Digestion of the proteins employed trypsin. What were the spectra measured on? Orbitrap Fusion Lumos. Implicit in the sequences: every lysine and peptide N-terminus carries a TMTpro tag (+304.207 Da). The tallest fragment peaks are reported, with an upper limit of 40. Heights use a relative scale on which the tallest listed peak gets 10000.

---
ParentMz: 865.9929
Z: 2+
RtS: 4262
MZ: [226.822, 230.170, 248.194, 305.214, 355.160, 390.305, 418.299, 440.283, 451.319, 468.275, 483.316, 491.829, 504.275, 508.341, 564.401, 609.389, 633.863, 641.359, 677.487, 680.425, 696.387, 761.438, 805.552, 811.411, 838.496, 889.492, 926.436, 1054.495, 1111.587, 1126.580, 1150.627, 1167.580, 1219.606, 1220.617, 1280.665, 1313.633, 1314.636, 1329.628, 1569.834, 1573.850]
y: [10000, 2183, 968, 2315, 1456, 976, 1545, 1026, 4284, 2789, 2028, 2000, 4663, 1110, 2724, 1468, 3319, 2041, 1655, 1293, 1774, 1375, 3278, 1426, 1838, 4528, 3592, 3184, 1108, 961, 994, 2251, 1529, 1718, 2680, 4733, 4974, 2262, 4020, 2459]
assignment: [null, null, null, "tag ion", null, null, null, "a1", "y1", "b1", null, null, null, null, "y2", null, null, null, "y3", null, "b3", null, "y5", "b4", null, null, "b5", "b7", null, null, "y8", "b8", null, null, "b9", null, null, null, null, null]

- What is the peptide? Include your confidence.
  * YIDDN(deam)GALLK 0.99

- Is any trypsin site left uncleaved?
  It has none.

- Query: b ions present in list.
  b1, b3, b4, b5, b7, b8 and b9.